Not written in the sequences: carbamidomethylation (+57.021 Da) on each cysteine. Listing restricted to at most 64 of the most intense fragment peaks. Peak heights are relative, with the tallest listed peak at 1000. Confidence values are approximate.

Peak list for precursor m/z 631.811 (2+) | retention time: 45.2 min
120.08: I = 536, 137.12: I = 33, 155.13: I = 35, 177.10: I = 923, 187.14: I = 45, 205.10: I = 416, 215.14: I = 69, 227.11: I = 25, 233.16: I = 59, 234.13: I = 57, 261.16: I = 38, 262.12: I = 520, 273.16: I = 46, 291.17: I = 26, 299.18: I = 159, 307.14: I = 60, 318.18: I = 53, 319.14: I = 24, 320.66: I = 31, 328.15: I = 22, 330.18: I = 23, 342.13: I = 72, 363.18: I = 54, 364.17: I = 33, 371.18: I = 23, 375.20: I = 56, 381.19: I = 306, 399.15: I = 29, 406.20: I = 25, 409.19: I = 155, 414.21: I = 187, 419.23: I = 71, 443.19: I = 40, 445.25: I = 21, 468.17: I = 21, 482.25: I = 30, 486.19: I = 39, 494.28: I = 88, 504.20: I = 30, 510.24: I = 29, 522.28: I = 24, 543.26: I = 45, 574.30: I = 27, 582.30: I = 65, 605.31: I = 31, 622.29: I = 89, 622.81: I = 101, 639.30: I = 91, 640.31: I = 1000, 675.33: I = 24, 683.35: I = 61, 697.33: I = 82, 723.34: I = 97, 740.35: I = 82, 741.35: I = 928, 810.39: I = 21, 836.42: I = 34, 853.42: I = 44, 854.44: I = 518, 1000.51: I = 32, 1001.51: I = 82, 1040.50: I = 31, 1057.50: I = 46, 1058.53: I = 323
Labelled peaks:
155.13  y1 +K[Label:13C(6)15N(2)]
299.18  y3 +GS
414.21  y4 +D
543.26  y5 +E
640.31  y6 +P
741.35  y7 +T
371.18  y7²⁺
854.44  y8 +I
1001.51  y9 +F
1058.53  y10 +G
205.10  b2 +GF
262.12  b3 +G
409.19  b4 +F
137.12  y1-H2O
622.29  y6-H2O
723.34  y7-H2O
836.42  y8-H2O
605.31  b6-H2O
177.10  a2
234.13  a3
381.19  a4
622.81  prec-H2O²⁺
187.14  int IT-CO
215.14  int IT
227.11  int PE
233.16  int FI-CO
261.16  int FI
318.18  int GFI
328.15  int TPE
342.13  int PED
399.15  int PEDG
419.23  int GFIT
443.19  int TPED
486.19  int PEDGS
120.08  imm(F)
Leading candidate: GFGFITPEDGSK[Label:13C(6)15N(2)]
Confidence: 0.99
Mods: a heavy SILAC label on K12
Formula: C51[13C]6H83N11[15N]2O19
Bond coverage: 9 of 11
Species: Escherichia coli

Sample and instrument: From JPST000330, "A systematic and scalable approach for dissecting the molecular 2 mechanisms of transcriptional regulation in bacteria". Sample from Escherichia coli. The peptides come from proteins digested with trypsin. Which instrument and fragmentation? LTQ Orbitrap Elite and HCD.